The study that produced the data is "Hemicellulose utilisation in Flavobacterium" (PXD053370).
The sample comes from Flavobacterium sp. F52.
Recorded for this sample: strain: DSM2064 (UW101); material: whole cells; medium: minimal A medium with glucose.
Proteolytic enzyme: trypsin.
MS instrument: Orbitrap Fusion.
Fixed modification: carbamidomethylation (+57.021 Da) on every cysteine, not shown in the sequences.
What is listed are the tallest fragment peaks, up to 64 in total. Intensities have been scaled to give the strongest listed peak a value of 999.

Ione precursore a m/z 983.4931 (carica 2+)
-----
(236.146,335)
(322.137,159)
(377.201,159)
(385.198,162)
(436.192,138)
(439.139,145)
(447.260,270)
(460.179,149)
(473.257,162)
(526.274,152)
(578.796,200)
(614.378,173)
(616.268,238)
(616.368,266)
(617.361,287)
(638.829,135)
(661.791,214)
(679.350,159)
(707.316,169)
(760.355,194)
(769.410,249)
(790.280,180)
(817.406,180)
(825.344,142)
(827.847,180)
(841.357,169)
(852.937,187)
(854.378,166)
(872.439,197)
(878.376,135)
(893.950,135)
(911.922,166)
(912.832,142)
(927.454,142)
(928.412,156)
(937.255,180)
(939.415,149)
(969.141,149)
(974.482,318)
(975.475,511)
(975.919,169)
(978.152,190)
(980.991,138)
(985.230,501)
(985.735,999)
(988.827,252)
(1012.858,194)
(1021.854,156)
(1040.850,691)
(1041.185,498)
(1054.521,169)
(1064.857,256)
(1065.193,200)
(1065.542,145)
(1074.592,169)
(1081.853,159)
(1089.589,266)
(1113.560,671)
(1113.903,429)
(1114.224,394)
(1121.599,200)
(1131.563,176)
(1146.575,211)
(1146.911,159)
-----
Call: VYALSDNDPEFVNEILK
Match probability: 60%
Competing matches: none
Measured neutral mass: 1964.972 Da
Peak labels: 447.26 (b4), 616.37 (y5), 760.36 (y13^2), 878.38 (b8), 974.48 (parent-H2O^2)